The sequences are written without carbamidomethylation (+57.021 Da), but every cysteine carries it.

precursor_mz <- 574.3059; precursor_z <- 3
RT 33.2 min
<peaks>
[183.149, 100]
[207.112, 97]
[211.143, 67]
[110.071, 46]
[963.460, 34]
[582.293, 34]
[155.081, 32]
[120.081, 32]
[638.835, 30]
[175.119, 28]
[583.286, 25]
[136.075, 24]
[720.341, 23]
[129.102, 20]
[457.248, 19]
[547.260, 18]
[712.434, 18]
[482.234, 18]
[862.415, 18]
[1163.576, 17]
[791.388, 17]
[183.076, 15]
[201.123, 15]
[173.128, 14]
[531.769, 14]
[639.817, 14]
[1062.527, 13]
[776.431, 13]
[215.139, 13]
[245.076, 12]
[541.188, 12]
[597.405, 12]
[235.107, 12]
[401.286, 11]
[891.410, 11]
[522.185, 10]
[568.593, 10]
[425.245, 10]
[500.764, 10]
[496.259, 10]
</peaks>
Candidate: SFPIITVTAAHSGTYR (secure)
PTMs: none
Elemental formula: C78H121N21O23
Monoisotopic mass: 1719.8944 Da
Precursor mass error: +0.8 ppm
Organism: Homo sapiens
Measured neutral mass: 1719.896 Da
Stretches of unproven order: S1-F2, P3-I4, S12-Y15
Marked peaks:
<peaks>
[183.149, 100] int(PI-28)
[207.112, 97] a2
[211.143, 67] int(PI)
[110.071, 46] immonium H
[963.460, 34] y9
[582.293, 34] y11^2
[155.081, 32] unknown
[120.081, 32] immonium F
[638.835, 30] y12^2
[175.119, 28] y1
[583.286, 25] y5
[136.075, 24] immonium Y
[720.341, 23] y6
[129.102, 20] unknown
[457.248, 19] unknown
[547.260, 18] unknown
[712.434, 18] unknown
[482.234, 18] y9^2
[862.415, 18] y8
[1163.576, 17] y11
[791.388, 17] unknown
[183.076, 15] unknown
[201.123, 15] int(TV)
[173.128, 14] int(TV-28)
[531.769, 14] y10^2
[639.817, 14] unknown
[1062.527, 13] y10
[776.431, 13] unknown
[215.139, 13] int(IT)
[245.076, 12] unknown
[541.188, 12] unknown
[597.405, 12] unknown
[235.107, 12] b2
[401.286, 11] unknown
[891.410, 11] unknown
[522.185, 10] unknown
[568.593, 10] unknown
[425.245, 10] unknown
[500.764, 10] unknown
[496.259, 10] unknown
</peaks>

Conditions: Sample source (organism): Homo sapiens. Sample details: material: urine; clinical group: healthy; extract: protein fraction (ultrafiltration retentate, digested); fraction: fraction 6; method: LC-MS/MS, Q Exactive. Tandem mass spectra were obtained by HCD.